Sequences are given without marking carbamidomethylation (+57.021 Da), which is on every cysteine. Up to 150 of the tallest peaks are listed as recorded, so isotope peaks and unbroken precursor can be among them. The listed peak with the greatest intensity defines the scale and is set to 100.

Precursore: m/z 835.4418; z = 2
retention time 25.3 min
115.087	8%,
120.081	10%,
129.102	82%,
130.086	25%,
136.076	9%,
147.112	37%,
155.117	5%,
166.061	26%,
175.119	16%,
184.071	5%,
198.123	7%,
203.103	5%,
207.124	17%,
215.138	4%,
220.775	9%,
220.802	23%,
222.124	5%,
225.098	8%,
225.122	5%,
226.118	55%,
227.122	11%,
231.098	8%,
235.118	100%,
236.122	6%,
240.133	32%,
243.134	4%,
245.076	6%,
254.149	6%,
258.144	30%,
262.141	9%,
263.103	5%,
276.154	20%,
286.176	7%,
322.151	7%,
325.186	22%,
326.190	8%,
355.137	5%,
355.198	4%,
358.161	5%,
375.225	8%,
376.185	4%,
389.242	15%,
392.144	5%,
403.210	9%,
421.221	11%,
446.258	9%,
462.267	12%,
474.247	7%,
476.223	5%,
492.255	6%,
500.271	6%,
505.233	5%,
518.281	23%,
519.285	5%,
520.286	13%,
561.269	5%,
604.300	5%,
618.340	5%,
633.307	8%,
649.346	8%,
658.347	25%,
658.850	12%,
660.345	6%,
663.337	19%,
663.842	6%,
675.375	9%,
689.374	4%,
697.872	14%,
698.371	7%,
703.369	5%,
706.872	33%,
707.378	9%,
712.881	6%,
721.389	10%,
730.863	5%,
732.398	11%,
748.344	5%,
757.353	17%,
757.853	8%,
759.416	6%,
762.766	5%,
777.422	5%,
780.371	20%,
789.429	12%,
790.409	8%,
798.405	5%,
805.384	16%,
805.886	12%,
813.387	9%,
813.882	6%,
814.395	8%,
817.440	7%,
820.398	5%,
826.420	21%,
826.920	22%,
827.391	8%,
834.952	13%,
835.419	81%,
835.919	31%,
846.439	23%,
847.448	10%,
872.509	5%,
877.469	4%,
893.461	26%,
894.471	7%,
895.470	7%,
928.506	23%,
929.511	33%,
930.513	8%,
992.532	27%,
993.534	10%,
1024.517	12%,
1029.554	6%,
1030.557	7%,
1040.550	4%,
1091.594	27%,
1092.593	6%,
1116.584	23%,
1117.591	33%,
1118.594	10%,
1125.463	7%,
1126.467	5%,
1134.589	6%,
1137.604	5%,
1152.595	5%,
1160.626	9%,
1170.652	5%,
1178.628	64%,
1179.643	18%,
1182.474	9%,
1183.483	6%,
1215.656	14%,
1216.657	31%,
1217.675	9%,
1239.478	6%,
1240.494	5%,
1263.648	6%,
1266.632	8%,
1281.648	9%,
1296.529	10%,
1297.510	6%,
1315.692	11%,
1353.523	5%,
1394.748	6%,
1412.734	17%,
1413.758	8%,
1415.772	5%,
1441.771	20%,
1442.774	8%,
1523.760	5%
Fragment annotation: 147.112 (y1), 276.154 (y2), 389.242 (y3), 518.281 (y4), 633.307 (y5), 780.371 (y6), 893.461 (y7), 992.532 (y8), 1091.594 (y9), 1178.628 (y10), 1315.692 (y11), 658.347 (y11++), 1412.734 (y12), 706.872 (y12++), 258.144 (b2), 355.198 (b3), 492.255 (b4), 777.422 (b7), 1152.595 (b10), 1281.648 (b11), 1394.748 (b12), 697.872 (b12++), 1523.760 (b13), 129.102 (y1-H2O), 130.086 (y1-NH3), 500.271 (y4-H2O), 1160.626 (y10-H2O), 649.346 (y11-H2O++), 240.133 (b2-H2O), 474.247 (b4-H2O), 561.269 (b5-H2O), 660.345 (b6-H2O), 759.416 (b7-H2O), 872.509 (b8-H2O), 1134.589 (b10-H2O), 1263.648 (b11-H2O), 286.176 (internal SVV), 322.151 (internal PHS), 358.161 (internal DEL), 376.185 (internal LFD), 392.144 (internal FDE), 421.221 (internal PHSV), 520.286 (internal PHSVV), 120.081 (Imm-F), 519.285 (y4 13C), 658.850 (y11++ 13C), 698.371 (b12++ 13C), 707.378 (y12++ 13C), 894.471 (y7 13C), 895.470 (y7 13C2), 993.534 (y8 13C), 1092.593 (y9 13C)
Proposed peptides:
1. EKPHSVVLFDELEK (prob. 0.99)
PTMs: none; Theoretical neutral mass: 1668.8723 Da; Share of listed intensity explained: 39%; Backbone bonds with an ion: 12 of 13; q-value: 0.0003; Source protein: Heat shock protein 101 (PF3D7_1116800, Q8IIJ8); Taxon: Plasmodium falciparum; Order taken from the database: E1-K2

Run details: The sample material stems from Plasmodium falciparum 3D7. The study identifies interaction partners of Plasmodium falciparum Cullin-2 by anti-HA immunoprecipitation and mass spectrometry. Parasites expressing HA-tagged Cullin-2 (cDDHA knock-in, kept on trimethoprim) were compared with wild-type parasite control immunoprecipitates in three experiments. The proteins were cleaved with trypsin. Instrument: Q Exactive HF, HCD.